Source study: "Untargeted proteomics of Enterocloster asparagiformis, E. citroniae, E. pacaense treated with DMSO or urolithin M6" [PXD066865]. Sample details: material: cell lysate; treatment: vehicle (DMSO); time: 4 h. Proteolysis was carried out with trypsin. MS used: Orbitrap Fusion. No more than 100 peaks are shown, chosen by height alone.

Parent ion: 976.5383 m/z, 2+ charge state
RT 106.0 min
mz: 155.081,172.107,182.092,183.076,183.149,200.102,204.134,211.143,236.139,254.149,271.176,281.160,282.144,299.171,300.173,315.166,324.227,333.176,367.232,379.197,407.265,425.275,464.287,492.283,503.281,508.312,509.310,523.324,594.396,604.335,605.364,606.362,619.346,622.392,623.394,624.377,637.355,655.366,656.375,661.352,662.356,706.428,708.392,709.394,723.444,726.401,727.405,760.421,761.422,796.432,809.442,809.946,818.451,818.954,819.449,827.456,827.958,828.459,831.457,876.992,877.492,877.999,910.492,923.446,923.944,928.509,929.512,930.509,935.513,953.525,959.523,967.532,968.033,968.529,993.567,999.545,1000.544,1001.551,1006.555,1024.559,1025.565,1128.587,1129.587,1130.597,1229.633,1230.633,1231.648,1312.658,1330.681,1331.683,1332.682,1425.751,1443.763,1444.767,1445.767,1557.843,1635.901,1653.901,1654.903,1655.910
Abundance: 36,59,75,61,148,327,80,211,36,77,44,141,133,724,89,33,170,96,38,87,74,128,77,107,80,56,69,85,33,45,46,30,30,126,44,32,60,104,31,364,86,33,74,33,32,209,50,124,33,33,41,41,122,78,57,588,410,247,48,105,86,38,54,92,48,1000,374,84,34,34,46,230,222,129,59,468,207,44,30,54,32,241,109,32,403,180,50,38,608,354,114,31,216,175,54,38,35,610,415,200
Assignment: QAVPLLTTEAPAVGTGIEGK (confidence 99%)
Molecular formula: C86H146N22O29
Monoisotopic mass: 1951.0626 Da
Cleavages seen: 15 of 19
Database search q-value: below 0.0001
Protein: DNA-directed RNA polymerase (rpoB, C0D8B7)
Protein positions: 660-679
Measured neutral mass: 1951.062 Da
Stretches of unproven order: Q1-A2, P4-L5, G16-I17, G19-K20
Peaks accounted for: 172.107 -> a2+ | 182.092 -> b2-H2O+ | 183.076 -> b2-NH3+ | 183.149 -> PL-CO internal | 200.102 -> b2+ | 204.134 -> y2+ | 211.143 -> PL internal | 271.176 -> a3+ | 281.160 -> b3-H2O+ | 282.144 -> b3-NH3+ | 299.171 -> b3+ | 300.173 -> b3+ iso1 | 315.166 -> y3-H2O+ | 324.227 -> PLL internal | 333.176 -> y3+ | 379.197 -> b4-NH3+ | 425.275 -> PLLT internal | 492.283 -> b5-NH3+ | 503.281 -> y5+ | 509.310 -> b5+ | 594.396 -> a6+ | 604.335 -> y6+ | 605.364 -> b6-NH3+ | 606.362 -> b6-NH3+ iso1 | 622.392 -> b6+ | 623.394 -> b6+ iso1 | 655.366 -> PLLTTE internal | 656.375 -> PLLTTE internal iso1 | 661.352 -> y7+ | 662.356 -> y7+ iso1 | 723.444 -> b7+ | 760.421 -> y8+ | 761.422 -> y8+ iso1 | 818.451 -> y17-H2O++ | 818.954 -> y17-H2O++ iso1 | 819.449 -> y17-H2O++ iso2 | 827.456 -> y17++ | 827.958 -> y17++ iso1 | 828.459 -> y17++ iso2 | 831.457 -> y9+ | 876.992 -> y18++ | 877.492 -> y18++ iso1 | 877.999 -> y18++ iso2 | 910.492 -> y10-H2O+ | 928.509 -> y10+ | 929.512 -> y10+ iso1 | 930.509 -> y10+ iso2 | 935.513 -> b9-H2O+ | 953.525 -> b9+ | 967.532 -> precursor-H2O++ | 968.033 -> precursor-H2O++ iso1 | 968.529 -> precursor-H2O++ iso2 | 999.545 -> y11+ | 1000.544 -> y11+ iso1 | 1001.551 -> y11+ iso2 | 1006.555 -> b10-H2O+ | 1024.559 -> b10+ | 1025.565 -> b10+ iso1 | 1128.587 -> y12+ | 1129.587 -> y12+ iso1 | 1130.597 -> y12+ iso2 | 1229.633 -> y13+ | 1230.633 -> y13+ iso1 | 1330.681 -> y14+ | 1331.683 -> y14+ iso1 | 1332.682 -> y14+ iso2 | 1425.751 -> y15-H2O+ | 1443.763 -> y15+ | 1444.767 -> y15+ iso1 | 1445.767 -> y15+ iso2 | 1635.901 -> y17-H2O+ | 1653.901 -> y17+ | 1654.903 -> y17+ iso1 | 1655.910 -> y17+ iso2